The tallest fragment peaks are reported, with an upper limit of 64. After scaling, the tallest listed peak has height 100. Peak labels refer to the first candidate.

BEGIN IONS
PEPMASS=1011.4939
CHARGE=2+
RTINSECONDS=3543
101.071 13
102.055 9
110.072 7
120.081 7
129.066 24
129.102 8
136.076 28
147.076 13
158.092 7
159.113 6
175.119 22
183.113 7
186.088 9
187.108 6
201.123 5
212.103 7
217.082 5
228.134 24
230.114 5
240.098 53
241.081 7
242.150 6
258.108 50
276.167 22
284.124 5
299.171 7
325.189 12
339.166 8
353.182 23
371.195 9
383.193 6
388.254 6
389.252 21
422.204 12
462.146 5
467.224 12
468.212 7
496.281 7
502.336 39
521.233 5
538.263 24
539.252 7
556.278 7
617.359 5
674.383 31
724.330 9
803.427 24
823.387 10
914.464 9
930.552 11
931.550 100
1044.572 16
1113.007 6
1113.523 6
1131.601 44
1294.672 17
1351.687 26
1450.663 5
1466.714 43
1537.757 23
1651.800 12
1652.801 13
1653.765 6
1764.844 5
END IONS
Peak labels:
y1+: 175.12
y2+: 276.17
y3+: 389.25
y4+: 502.34
y5+: 617.36
y6+: 674.38
y7+: 803.43
y9+: 1044.57
y10+: 1131.60
y11+: 1294.67
y12+: 1351.69
y13+: 1466.71
y14+: 1537.76
y15+: 1651.80
b2+: 258.11
b3+: 371.20
b5+: 556.28
y1-NH3+: 158.09
y8-NH3+: 914.46
b2-H2O+: 240.10
b2-NH3+: 241.08
b3-H2O+: 353.18
b4-H2O+: 467.22
b4-NH3+: 468.21
b5-H2O+: 538.26
b5-NH3+: 539.25
a1+: 102.06
a2+: 230.11
int(SL-H2O): 183.11
int(NA): 186.09
int(SL): 201.12
int(LN): 228.13
int(QL): 242.15
int(LNA): 299.17
imm Q: 101.07
imm Y: 136.08
y15+ isotope: 1652.80
Top hit: EQLNAN[Deamidated]GYSLQEGDIITR [confident, 99%]
Modifications: deamidation on N6; Mass error: +1.5 ppm; Intensity explained: 69%; Backbone bonds with an ion: 15 of 17; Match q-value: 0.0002; Neutral mass: 2020.973 Da

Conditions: The sample material stems from Drosophila melanogaster. Proteolytic enzyme: trypsin. Measured on Q Exactive (HCD).